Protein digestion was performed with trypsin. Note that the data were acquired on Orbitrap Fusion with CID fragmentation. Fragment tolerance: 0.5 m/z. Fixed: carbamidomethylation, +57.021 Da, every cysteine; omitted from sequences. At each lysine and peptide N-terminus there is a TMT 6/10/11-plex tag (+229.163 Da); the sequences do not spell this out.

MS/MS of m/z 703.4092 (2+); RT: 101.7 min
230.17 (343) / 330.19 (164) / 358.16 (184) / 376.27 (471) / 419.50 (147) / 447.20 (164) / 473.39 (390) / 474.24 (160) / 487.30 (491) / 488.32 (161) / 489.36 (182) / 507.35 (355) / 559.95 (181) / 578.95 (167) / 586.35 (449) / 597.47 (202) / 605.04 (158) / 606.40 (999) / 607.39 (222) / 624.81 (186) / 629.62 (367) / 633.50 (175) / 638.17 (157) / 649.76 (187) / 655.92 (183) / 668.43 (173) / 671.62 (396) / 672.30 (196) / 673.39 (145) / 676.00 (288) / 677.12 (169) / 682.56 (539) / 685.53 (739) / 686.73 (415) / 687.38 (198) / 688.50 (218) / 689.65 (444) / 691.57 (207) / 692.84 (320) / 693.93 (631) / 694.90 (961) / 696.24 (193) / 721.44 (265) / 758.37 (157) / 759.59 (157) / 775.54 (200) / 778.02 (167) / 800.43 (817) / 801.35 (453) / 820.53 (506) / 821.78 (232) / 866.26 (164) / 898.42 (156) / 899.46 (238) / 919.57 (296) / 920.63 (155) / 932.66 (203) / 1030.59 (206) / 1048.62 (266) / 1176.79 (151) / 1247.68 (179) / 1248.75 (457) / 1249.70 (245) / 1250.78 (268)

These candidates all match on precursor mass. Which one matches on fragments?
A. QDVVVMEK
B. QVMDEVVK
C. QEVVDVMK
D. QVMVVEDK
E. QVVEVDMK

Choice C, QEVVDVMK. Matched b and y ions stand at 6 for A, 4 for B, 14 for C, 5 for D and 8 for E.

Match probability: 99%
Explained peaks:
606.40: y3
694.90: p-H2O++
800.43: b5
685.53: b4
820.53: y5
487.30: b2
376.27: y1
801.35: b5 M+1
586.35: b3
507.35: y2
919.57: y6
1048.62: y7
721.44: y4
899.46: b6
607.39: y3 M+1
1030.59: b7
358.16: b1
489.36: y2-H2O
668.43: b4-NH3
330.19: a1
488.32: b2 M+1
920.63: y6 M+1